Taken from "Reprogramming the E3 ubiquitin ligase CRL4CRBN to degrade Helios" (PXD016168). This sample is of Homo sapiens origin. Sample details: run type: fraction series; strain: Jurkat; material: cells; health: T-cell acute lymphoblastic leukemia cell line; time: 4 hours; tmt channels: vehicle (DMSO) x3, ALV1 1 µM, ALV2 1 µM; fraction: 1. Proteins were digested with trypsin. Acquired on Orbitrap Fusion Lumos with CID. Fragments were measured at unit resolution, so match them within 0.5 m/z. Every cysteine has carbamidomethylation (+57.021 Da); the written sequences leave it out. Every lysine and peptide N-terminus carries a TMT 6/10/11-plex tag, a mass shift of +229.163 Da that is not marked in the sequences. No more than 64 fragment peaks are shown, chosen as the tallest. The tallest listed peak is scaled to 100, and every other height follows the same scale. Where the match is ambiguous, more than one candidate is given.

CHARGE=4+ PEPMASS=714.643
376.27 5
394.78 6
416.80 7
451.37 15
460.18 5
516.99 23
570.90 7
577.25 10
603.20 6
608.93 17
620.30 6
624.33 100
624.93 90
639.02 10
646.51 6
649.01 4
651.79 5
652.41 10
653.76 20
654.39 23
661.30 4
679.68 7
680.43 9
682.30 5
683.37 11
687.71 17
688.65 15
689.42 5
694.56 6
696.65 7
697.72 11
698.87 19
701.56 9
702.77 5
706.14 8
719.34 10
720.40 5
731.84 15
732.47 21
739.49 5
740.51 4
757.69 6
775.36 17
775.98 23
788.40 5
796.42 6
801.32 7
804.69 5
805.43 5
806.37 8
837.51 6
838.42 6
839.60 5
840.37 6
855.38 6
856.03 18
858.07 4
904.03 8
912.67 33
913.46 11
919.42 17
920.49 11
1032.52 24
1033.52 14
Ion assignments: {"y1 +K": 376.27, "y10^2": 624.33, "y13^2 +SSQ": 775.36, "y15^2 +NC": 912.67, "y15^3": 608.93, "b3 +NEF": 620.30, "b4 +V": 719.34, "b5 +S": 806.37, "b6 +L": 919.42, "b7 +I": 1032.52, "b5-H2O": 788.40, "y12^2 or b11-H2O^2": 731.84, "b4 iso1": 720.40, "b6 iso1": 920.49, "b7 iso1": 1033.52}
Peptide call: NEFVSLINCSSQPPLISHGIGK - 99%
PTMs: only the fixed ones
Calculated mass: 2854.5417 Da
Protein match: Double-stranded RNA-binding protein Staufen homolog 1 (STAU1, O95793)
Taxon: Homo sapiens
Measured neutral mass: 2854.543 Da
Order not fixed by the main ion series: N1-F3, N8-C9, S10-Q12, P13-G21